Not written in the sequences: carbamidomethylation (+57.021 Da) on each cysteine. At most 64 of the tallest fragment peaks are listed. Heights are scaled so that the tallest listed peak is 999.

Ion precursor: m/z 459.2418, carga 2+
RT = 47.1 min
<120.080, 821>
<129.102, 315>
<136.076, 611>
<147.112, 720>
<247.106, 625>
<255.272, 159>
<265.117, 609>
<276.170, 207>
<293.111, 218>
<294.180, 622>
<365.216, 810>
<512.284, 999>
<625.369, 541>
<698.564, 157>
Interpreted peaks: {"y1": 147.112, "y2": 294.180, "y3": 365.216, "y4": 512.284, "y5": 625.369, "b2": 293.111, "y1-H2O": 129.102, "y2-H2O": 276.170, "a2": 265.117, "imm(F)": 120.080, "imm(Y)": 136.076}
Peptide call: EYLFAFK
Assignment confidence: near certain, 99%
Calculated mass: 916.4695 Da
Error: -0.4 ppm
Matched intensity: 87%
Bonds covered: 5 of 6
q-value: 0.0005
Source protein: Protein melted homolog (K10B4.3, O17237)
Location: 637-643
Species: Caenorhabditis elegans
Residues the ladder does not order: E1-Y2

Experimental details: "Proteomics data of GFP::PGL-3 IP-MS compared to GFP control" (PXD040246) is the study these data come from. The origin of the sample is Caenorhabditis elegans. Enzymatic digestion was performed using trypsin. Note that the data were acquired on Orbitrap Exploris 480 with HCD fragmentation.